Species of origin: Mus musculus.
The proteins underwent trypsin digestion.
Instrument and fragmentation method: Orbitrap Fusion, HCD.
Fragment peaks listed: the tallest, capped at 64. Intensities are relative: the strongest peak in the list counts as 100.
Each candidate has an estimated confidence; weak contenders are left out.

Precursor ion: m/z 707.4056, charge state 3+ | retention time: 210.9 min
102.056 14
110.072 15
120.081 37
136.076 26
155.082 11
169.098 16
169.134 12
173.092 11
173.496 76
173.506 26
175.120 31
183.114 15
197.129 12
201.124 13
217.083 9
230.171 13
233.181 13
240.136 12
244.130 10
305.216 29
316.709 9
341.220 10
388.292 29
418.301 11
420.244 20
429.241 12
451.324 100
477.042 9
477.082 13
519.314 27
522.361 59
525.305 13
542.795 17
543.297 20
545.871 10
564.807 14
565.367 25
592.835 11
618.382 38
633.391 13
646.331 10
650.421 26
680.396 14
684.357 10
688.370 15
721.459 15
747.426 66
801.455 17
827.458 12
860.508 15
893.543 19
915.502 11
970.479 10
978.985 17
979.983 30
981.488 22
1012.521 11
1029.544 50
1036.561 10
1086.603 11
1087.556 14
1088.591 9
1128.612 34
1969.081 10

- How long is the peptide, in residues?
  18 residues.

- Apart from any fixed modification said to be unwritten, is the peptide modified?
  Yes. Modification(s): a TMTpro tag on K18.

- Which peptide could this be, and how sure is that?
  YPSLQVIGGNVVTAAQAK(+304.21) - firm, 99%

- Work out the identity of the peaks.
  136.076: imm Y, 244.130: TAA internal, 305.216: intact tag, 341.220: LQV internal, 451.324: y1, 522.361: y2, 525.305: PSLQV internal, 633.391: y3-NH3, 650.421: y3, 688.370: b6, 721.459: y4, 801.455: b7, 893.543: y6, 915.502: b9, 1012.521: b10-NH3, 1029.544: b10, 1128.612: b11

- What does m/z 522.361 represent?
  The peak at m/z 522.361 belongs to y2, i.e. the last 2 residues (AK), charge 1+.